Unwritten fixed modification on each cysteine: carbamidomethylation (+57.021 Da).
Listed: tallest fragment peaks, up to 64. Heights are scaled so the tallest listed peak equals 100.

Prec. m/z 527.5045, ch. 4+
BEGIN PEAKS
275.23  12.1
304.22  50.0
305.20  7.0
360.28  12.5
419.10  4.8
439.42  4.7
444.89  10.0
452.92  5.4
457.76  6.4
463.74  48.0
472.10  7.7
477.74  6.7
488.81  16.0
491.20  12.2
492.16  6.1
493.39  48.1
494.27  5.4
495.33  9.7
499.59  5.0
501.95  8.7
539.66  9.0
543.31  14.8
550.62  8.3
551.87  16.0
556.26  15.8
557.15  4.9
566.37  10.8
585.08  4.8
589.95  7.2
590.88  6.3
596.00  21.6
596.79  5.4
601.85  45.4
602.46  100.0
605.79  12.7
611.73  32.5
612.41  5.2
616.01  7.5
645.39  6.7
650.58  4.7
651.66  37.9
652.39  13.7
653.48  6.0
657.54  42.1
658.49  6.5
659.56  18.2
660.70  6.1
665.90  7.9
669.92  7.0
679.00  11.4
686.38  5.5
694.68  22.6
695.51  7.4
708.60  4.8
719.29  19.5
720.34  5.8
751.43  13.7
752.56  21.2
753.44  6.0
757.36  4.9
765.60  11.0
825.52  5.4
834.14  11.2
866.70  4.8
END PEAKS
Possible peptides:
1) HHTDLDASKITHGQFDER [99%]
Mods: none
Calculated monoisotopic mass: 2105.9879 Da
Error: +0.5 ppm
Share of listed intensity explained: 38%
Backbone bonds with an ion: 13 of 17
Organism: Gallus gallus
Annotated peaks: 304.22: y2; 566.37: y4; 751.43: y6; 444.89: y7 2+; 551.87: y9 2+; 616.01: y10 2+; 659.56: y11 2+; 463.74: y12 3+; 752.56: y13 2+; 866.70: y15 2+; 611.73: y16 3+; 657.54: y17 3+; 275.23: b2; 491.20: b4; 719.29: b6; 360.28: b6 2+; 679.00: b12 2+; 720.34: b6 M+1

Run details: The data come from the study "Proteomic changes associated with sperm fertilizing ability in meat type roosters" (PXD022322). Species: Gallus gallus. Digestion protease: trypsin. The mass spectrometer was LTQ Orbitrap Velos. The fragment scans are low resolution (about ±0.5 m/z).